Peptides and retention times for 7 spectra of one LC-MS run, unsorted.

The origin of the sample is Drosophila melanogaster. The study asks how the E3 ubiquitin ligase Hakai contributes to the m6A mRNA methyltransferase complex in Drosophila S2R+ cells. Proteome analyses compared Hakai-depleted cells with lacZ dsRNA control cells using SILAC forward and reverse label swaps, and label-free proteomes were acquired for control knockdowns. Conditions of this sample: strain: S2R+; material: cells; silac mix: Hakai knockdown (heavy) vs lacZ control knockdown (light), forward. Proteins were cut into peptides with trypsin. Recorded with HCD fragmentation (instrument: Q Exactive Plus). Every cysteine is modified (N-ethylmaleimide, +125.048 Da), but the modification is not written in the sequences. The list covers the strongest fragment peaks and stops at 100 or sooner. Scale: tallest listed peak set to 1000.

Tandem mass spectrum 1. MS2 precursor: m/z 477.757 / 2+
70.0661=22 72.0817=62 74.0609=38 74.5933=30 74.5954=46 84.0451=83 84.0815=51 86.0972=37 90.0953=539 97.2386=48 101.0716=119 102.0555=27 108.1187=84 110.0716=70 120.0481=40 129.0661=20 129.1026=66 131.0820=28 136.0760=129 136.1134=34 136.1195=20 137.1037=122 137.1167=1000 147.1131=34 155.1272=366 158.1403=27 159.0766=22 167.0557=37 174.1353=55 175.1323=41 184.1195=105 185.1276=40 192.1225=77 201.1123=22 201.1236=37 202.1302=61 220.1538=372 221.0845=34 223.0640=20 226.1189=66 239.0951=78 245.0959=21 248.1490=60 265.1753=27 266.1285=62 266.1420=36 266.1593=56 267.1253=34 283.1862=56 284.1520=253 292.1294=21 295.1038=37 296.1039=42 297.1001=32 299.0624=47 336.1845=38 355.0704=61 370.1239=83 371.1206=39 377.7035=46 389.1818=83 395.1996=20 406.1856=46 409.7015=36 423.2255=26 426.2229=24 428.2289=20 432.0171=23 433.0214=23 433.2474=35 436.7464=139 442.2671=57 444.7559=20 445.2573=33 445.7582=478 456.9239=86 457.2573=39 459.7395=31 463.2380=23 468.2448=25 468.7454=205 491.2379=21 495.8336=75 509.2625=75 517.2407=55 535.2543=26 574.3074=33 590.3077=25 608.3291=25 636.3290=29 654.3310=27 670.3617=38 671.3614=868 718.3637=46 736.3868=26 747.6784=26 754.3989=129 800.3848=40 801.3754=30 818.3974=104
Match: K(+8)M(ox)PQYQK(+8) (99%)
Peak annotations:
- 70.0661: immonium P
- 84.0451: immonium Q-NH3
- 101.0716: immonium Q
- 136.0760: immonium Y
- 137.1167: y1-H2O
- 155.1272: y1
- 220.1538: b2-CH4SO
- 265.1753: y2-H2O
- 266.1420: b2-H2O
- 266.1593: y2-NH3
- 267.1253: b2-NH3
- 283.1862: y2
- 284.1520: b2
- 336.1845: y5²⁺
- 377.7035: y6-CH4SO²⁺
- 389.1818: int PQY
- 409.7015: y6²⁺
- 445.7582: precursor-CH4SO²⁺
- 509.2625: b4
- 517.2407: int PQYQ
- 574.3074: y4
- 608.3291: b5-CH4SO
- 654.3310: y5-NH3
- 671.3614: y5
- 736.3868: b6-CH4SO
- 754.3989: y6-CH4SO
- 800.3848: b6
- 801.3754: y6-NH3
- 818.3974: y6
Elution time: 8.5 minutes

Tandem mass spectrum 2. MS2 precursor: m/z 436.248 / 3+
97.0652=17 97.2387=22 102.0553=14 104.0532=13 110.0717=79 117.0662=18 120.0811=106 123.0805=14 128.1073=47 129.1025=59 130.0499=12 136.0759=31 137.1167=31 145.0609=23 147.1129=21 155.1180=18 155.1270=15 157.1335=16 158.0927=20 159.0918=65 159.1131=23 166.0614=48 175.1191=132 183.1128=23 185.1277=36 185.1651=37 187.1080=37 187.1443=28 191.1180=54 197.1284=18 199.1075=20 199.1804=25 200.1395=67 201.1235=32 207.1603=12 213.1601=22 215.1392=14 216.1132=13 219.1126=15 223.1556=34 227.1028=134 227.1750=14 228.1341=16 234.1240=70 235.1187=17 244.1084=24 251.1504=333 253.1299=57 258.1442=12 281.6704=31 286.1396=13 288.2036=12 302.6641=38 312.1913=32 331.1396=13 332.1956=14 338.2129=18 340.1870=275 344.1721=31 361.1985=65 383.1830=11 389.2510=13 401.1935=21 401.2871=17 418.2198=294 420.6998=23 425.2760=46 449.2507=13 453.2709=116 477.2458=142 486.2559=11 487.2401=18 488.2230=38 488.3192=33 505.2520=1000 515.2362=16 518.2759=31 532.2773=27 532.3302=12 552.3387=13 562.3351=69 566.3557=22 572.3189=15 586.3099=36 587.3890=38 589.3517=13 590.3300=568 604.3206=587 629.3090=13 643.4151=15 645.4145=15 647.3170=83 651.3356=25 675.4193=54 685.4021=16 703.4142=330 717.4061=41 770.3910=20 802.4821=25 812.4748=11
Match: LHPQ(deam)IIVSGWR (98%)
Peak annotations:
- 110.0717: immonium H
- 117.0662: int SG-CO
- 145.0609: int SG
- 158.0927: y1-NH3
- 159.0918: immonium W
- 159.1131: int VS-CO
- 175.1191: y1
- 185.1651: int IV-CO
- 187.1080: int VS
- 199.1075: int PQ(deam)-CO
- 199.1804: int II-CO
- 213.1601: int IV
- 216.1132: int GW-CO
- 223.1556: a2
- 227.1028: int PQ(deam)
- 227.1750: int II
- 235.1187: int HP
- 244.1084: int GW
- 251.1504: b2
- 253.1299: y4²⁺
- 302.6641: y5²⁺
- 331.1396: int SGW
- 340.1870: int PQ(deam)I
- 344.1721: y2-NH3
- 361.1985: y2
- 401.1935: y3-NH3
- 418.2198: y3
- 449.2507: a4
- 453.2709: int PQ(deam)II
- 477.2458: b4
- 487.2401: y4-H2O
- 488.2230: y4-NH3
- 505.2520: y4
- 552.3387: int PQ(deam)IIV
- 562.3351: a5
- 572.3189: b5-H2O
- 586.3099: y5-H2O
- 590.3300: b5
- 604.3206: y5
- 675.4193: a6
- 685.4021: b6-H2O
- 703.4142: b6
- 717.4061: y6
- 802.4821: b7
- 812.4748: y7-H2O
Elution time: 89.0 minutes

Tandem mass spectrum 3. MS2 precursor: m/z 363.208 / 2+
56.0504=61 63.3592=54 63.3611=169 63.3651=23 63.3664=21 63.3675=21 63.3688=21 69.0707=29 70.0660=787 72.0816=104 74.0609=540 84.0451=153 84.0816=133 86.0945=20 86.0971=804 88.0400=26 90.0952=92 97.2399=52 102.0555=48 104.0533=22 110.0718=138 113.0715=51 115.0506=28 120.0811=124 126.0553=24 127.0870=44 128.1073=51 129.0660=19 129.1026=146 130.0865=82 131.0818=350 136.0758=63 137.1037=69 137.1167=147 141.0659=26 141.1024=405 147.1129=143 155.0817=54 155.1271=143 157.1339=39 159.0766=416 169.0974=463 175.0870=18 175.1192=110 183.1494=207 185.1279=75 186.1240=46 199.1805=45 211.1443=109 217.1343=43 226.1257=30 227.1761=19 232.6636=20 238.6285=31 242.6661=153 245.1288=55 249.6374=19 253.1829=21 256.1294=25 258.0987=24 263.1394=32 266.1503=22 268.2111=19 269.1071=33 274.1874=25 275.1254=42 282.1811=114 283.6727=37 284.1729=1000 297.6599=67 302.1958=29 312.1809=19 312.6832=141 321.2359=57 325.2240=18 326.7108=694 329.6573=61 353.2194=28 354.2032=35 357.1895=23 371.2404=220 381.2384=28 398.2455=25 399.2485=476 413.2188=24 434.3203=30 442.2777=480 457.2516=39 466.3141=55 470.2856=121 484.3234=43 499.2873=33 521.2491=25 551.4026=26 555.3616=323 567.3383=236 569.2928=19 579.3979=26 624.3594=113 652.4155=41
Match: TGPAPFK(+8) (99%)
Peak annotations:
- 70.0660: immonium P
- 74.0609: a1
- 120.0811: immonium F
- 131.0818: a2
- 137.1167: y1-H2O
- 141.0659: b2-H2O
- 155.1271: y1
- 159.0766: b2
- 256.1294: b3
- 266.1503: int PAP
- 284.1729: y5²⁺
- 302.1958: y2
- 312.6832: y6²⁺
- 354.2032: precursor-H2O²⁺
- 381.2384: y3-H2O
- 399.2485: y3
- 413.2188: int PAPF
- 470.2856: y4
- 567.3383: y5
- 624.3594: y6
Elution time: 28.7 minutes

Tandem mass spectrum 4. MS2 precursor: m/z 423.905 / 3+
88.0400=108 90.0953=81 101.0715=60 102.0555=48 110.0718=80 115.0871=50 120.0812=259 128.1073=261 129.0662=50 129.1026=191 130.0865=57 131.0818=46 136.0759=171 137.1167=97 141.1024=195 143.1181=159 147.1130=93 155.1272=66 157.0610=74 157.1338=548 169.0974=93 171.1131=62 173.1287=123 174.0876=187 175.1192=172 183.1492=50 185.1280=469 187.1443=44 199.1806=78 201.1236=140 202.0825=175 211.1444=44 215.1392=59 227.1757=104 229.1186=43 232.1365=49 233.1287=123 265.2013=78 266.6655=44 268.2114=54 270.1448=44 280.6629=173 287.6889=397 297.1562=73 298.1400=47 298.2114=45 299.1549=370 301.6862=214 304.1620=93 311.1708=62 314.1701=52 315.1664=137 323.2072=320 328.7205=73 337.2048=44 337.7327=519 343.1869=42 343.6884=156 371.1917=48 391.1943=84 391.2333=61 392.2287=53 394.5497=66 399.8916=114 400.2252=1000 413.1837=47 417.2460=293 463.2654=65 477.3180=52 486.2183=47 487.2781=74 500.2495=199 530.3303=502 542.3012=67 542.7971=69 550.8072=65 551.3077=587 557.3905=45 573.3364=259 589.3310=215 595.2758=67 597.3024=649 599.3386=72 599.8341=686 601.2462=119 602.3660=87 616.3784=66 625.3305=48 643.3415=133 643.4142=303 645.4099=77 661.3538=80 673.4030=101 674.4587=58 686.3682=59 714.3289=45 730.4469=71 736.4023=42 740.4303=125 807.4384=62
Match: APQR(+10)PIPWER(+10) (99%)
Peak annotations:
- 101.0715: immonium Q
- 102.0555: immonium E
- 141.1024: a2
- 169.0974: b2
- 185.1280: y1
- 232.1365: b4²⁺
- 280.6629: b5²⁺
- 297.1562: b3
- 299.1549: y4²⁺
- 314.1701: y2
- 337.2048: b6²⁺
- 392.2287: int PQR(+10)
- 400.2252: y9³⁺
- 413.1837: int PWE
- 463.2654: b4
- 487.2781: y7²⁺
- 500.2495: y3
- 542.7971: y8-NH3²⁺
- 551.3077: y8²⁺
- 597.3024: y4
- 599.8341: y9²⁺
- 602.3660: int PQR(+10)PI
- 645.4099: a6
- 673.4030: b6
- 807.4384: y6
Elution time: 50.0 minutes

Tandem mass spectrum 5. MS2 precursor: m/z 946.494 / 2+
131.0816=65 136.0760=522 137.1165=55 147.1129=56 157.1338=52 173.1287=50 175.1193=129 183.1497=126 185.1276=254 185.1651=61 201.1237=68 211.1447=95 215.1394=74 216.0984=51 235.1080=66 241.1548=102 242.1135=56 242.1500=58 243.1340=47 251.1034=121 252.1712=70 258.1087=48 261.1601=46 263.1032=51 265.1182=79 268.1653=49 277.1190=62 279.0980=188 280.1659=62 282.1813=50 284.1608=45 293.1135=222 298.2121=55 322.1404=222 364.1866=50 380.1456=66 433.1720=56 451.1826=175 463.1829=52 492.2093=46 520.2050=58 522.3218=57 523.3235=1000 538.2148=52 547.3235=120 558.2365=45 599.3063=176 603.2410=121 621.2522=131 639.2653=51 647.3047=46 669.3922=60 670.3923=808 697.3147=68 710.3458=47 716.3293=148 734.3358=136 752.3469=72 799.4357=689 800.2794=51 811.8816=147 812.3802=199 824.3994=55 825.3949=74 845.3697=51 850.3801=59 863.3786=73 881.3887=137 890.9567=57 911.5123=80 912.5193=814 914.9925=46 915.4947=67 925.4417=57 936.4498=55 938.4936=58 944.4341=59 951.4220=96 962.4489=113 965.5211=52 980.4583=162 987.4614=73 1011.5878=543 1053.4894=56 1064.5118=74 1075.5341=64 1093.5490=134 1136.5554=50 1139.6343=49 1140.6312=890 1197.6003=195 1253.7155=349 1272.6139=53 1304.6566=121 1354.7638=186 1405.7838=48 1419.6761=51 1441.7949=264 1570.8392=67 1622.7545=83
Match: SAYESTLEVLEFPQIR(+10) (98%)
Peak annotations:
- 131.0816: a2
- 136.0760: immonium Y
- 185.1276: y1
- 215.1394: int TL
- 235.1080: int AY
- 242.1500: int QI
- 243.1340: int LE
- 265.1182: int YE-CO
- 277.1190: int EF
- 293.1135: int YE
- 298.2121: y2
- 322.1404: b3
- 380.1456: int YES
- 433.1720: b4-H2O
- 451.1826: b4
- 520.2050: b5-H2O
- 523.3235: y4
- 538.2148: b5
- 621.2522: b6-H2O
- 639.2653: b6
- 670.3923: y5
- 734.3358: b7-H2O
- 752.3469: b7
- 799.4357: y6
- 863.3786: b8-H2O
- 881.3887: b8
- 912.5193: y7
- 962.4489: b9-H2O
- 980.4583: b9
- 1011.5878: y8
- 1075.5341: b10-H2O
- 1093.5490: b10
- 1140.6312: y9
- 1253.7155: y10
- 1354.7638: y11
- 1441.7949: y12
- 1570.8392: y13
Elution time: 144.6 minutes

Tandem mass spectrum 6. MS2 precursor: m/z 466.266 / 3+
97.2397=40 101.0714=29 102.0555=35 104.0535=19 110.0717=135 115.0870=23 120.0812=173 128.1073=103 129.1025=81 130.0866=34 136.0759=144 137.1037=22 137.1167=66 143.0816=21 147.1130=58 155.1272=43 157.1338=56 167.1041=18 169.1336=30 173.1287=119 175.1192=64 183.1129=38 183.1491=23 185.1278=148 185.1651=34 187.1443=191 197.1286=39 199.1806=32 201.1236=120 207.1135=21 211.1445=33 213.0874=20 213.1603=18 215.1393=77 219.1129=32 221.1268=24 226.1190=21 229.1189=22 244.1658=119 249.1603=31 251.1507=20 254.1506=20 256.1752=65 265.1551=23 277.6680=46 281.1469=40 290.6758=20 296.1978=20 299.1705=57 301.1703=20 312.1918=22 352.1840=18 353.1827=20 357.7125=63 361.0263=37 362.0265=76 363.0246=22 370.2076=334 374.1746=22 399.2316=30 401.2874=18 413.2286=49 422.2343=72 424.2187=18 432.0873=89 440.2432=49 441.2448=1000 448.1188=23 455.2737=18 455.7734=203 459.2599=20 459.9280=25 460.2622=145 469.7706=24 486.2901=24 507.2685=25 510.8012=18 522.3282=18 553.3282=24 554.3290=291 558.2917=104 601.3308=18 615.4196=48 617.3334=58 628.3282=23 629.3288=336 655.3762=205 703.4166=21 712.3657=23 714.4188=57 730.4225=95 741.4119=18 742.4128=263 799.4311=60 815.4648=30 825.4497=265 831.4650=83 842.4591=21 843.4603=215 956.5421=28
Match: YR(+10)IDALTIAANR(+10) (99%)
Peak annotations:
- 115.0870: int AA-CO
- 136.0759: immonium Y
- 143.0816: int AA
- 185.1278: y1
- 187.1443: int LT-CO
- 197.1286: int LT-H2O
- 201.1236: int ID-CO
- 215.1393: int LT
- 221.1268: y4²⁺
- 229.1189: int ID
- 277.6680: y5²⁺
- 299.1705: y2
- 353.1827: y3-NH3
- 370.2076: y3
- 413.2286: b7-H2O²⁺
- 422.2343: b7²⁺
- 424.2187: y4-NH3
- 441.2448: y4
- 460.2622: precursor-H2O³⁺
- 469.7706: b8-H2O²⁺
- 554.3290: y5
- 558.2917: b4
- 601.3308: a5
- 629.3288: b5
- 655.3762: y6
- 714.4188: a6
- 742.4128: b6
- 815.4648: a7
- 825.4497: b7-H2O
- 843.4603: b7
- 956.5421: b8
Elution time: 81.4 minutes

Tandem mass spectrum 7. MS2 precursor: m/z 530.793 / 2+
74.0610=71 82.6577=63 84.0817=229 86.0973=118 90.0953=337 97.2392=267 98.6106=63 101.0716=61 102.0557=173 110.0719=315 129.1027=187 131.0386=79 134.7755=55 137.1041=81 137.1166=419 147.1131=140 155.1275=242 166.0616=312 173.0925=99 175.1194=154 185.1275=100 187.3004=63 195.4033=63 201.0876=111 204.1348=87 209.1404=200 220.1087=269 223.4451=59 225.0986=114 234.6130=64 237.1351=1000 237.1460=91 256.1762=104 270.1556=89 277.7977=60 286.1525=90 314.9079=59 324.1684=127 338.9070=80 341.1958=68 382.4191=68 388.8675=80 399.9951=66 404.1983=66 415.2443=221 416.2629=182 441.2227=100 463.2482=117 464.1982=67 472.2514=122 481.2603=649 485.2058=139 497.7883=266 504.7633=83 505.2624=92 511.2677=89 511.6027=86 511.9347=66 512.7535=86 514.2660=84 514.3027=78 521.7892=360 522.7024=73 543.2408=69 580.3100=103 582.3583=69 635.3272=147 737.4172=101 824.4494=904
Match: VHSGEK(+8)PYK(+8) (99%)
Peak annotations:
- 102.0557: immonium E
- 110.0719: immonium H
- 137.1166: y1-H2O
- 155.1275: y1
- 209.1404: a2
- 237.1351: b2
- 324.1684: b3
- 415.2443: y3
- 472.2514: y8-H2O²⁺
- 481.2603: y8²⁺
- 521.7892: precursor-H2O²⁺
- 737.4172: y6
- 824.4494: y7
Elution time: 7.5 minutes